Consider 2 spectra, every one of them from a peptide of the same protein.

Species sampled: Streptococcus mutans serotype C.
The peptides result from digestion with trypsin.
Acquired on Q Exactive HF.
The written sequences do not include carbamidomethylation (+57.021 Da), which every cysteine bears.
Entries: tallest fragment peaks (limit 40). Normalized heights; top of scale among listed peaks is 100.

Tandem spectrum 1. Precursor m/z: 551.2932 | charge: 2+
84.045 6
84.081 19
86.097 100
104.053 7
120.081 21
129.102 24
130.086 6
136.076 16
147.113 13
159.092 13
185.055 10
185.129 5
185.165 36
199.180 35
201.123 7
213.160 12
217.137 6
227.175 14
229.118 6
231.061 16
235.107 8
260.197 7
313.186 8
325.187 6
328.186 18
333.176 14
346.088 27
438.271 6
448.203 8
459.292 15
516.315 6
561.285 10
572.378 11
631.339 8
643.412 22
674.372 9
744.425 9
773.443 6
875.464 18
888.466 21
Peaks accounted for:
* 147.11 = y1
* 260.20 = y2
* 459.29 = y4
* 572.38 = y5
* 643.41 = y6
* 231.06 = b2
* 346.09 = b3
* 129.10 = y1-H2O
* 130.09 = y1-NH3
* 313.19 = int. IAQ
* 84.05 = imm(Q-NH3)
* 84.08 = imm(K-NH3)
* 86.10 = imm(L/I)
Sequence: N(deam)DDLAIAQIK
Confidence: confident, 98%

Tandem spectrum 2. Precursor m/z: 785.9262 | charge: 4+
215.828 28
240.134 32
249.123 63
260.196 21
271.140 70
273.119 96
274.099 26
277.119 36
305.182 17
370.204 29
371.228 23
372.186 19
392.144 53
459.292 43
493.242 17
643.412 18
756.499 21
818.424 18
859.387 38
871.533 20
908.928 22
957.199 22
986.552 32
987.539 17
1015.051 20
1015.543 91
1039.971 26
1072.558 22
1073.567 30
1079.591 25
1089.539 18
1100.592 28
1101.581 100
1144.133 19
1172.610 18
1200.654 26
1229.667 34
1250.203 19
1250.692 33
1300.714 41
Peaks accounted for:
* 260.20 = y2
* 459.29 = y4
* 643.41 = y6
* 756.50 = y7
* 871.53 = y8
* 986.55 = y9
* 1101.58 = y10
* 1229.67 = y11
* 1300.71 = y12
* 1015.54 = y19²⁺
* 1079.59 = y20²⁺
* 1200.65 = y22²⁺
* 1250.20 = y23²⁺
* 273.12 = b3
* 372.19 = b4
* 371.23 = y3-NH3
* 271.14 = int. VNG
Sequence: SGQVNGVVLEKPIAEGYVAKN(deam)DDLAIAQIK
Confidence: confident, 98%

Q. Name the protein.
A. Transporter substrate-binding domain-containing protein (IGS65_004050, A0AAX1K4K2).

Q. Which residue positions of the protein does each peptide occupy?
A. SGQVNGVVLEKPIAEGYVAKNDDLAIAQIK (189-218), NDDLAIAQIK (209-218).

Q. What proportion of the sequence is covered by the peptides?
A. 30 of its 271 residues (11%).